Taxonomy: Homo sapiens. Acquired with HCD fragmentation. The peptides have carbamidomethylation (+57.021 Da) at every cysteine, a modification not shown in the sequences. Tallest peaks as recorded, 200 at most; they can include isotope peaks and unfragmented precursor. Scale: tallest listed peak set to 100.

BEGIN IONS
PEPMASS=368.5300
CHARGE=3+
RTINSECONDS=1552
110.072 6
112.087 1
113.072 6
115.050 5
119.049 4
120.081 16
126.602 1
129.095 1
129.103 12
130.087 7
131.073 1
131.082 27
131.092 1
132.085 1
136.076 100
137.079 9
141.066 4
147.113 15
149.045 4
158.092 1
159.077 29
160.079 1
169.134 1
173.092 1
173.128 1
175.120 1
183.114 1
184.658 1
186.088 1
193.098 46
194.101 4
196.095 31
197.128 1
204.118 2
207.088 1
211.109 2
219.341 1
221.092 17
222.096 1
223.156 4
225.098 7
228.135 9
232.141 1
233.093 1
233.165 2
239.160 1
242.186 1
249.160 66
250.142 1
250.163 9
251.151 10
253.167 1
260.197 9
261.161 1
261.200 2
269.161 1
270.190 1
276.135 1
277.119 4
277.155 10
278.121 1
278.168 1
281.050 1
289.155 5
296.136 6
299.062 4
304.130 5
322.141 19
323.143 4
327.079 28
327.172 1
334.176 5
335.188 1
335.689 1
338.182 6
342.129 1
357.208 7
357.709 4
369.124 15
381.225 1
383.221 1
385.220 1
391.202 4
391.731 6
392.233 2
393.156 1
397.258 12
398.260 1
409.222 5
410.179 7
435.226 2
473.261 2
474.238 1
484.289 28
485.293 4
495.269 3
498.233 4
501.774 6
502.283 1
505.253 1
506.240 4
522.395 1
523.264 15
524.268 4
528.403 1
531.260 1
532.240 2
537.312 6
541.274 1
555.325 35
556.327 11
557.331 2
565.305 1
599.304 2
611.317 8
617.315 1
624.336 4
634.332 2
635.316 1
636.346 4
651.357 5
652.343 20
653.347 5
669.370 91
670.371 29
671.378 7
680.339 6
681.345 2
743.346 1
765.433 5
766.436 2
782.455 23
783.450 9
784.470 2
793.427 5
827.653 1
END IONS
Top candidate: TGYINASHIK
Confidence: 0.90
Molecular formula: C49H78N14O15 | Calculated mass: 1102.5771 Da | Precursor error: -8.1 ppm | Intensity explained: 76% | Precursor neutral mass: 1102.568 Da
Peak annotations:
110.072	immonium H
129.103	y1-H2O
130.087	y1-NH3
131.082	a2
131.092	y1-NH3 iso1
132.085	a2 iso1
136.076	immonium Y
137.079	immonium Y iso1
141.066	b2-H2O
147.113	y1
158.092	NA-CO internal
159.077	b2
160.079	b2 iso1
186.088	NA internal
193.098	GY-CO internal
194.101	GY-CO internal iso1
207.088	SH-H2O internal
221.092	GY internal
222.096	GY internal iso1
223.156	HI-CO internal
225.098	SH internal
228.135	IN internal
242.186	y2-H2O
249.160	YI-CO internal
250.163	YI-CO internal iso1
251.151	HI internal
260.197	y2
261.200	y2 iso1
269.161	y5-H2O^2
277.155	YI internal
278.168	y5^2
296.136	ASH internal
304.130	b3-H2O
322.141	b3
323.143	b3 iso1
334.176	GYI internal
335.188	y6^2
335.689	y6^2 iso1
338.182	SHI internal
383.221	y7-NH3^2
391.202	YIN internal
391.731	y7^2
392.233	y7^2 iso1
397.258	y3
398.260	y3 iso1
409.222	ASHI internal
410.179	NASH internal
435.226	b4
473.261	y8^2
484.289	y4
485.293	y4 iso1
501.774	y9^2
531.260	b5-H2O
532.240	b5-NH3
537.312	y5-H2O
555.325	y5
556.327	y5 iso1
557.331	y5 iso2
651.357	y6-H2O
652.343	y6-NH3
653.347	y6-NH3 iso1
669.370	y6
670.371	y6 iso1
671.378	y6 iso2
765.433	y7-NH3
766.436	y7-NH3 iso1
782.455	y7